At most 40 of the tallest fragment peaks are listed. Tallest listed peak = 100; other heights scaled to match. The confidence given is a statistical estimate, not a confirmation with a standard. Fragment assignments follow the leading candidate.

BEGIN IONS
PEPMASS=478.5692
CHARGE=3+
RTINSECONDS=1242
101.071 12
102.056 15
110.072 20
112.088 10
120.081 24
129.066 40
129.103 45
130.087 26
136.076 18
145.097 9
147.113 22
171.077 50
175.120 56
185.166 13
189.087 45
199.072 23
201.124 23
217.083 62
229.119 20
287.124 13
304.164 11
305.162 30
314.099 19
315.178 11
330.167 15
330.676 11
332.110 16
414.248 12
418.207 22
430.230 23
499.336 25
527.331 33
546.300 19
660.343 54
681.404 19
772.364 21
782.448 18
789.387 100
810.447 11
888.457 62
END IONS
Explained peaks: y1 +R 175.120, y2 +E 304.164, y3 +N 418.207, y4 +K 546.300, y5 +N 660.343, y5^2 330.676, y6 +E 789.387, y7 +V 888.457, b2 +TD 217.083, y6-NH3 772.364, b2-H2O 199.072, a2 189.087, int DL-CO 201.124, int DL 229.119, int DTD-H2O 314.099, int TDL 330.167, int DTD 332.110, imm(E) 102.056, imm(R-NH3) 112.088
Proposed sequence: TDTDLVENKNER [confident]
Mods: none | Chemical formula: C57H96N18O25 | Calculated monoisotopic mass: 1432.6794 Da | Mass error: +4.4 ppm | Share of listed intensity explained: 56% | Source protein: HD domain-containing protein (HMPREF9195_01765, A0AA87NPN7) | Neutral mass: 1432.686 Da
Likely co-fragmented peptide: RVTGLPGEK/2 at m/z 478.78, with y1 147.113, b4 414.248, y4 430.230, b5 527.331, b7 681.404, b8 810.447

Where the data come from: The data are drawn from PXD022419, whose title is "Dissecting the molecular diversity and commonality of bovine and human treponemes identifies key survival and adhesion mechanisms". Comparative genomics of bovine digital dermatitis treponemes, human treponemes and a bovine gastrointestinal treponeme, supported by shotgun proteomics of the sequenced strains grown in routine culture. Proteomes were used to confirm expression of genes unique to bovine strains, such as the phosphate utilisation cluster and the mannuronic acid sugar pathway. Sample details: material: cell pellet. Digestion: trypsin. Data were collected on Q Exactive.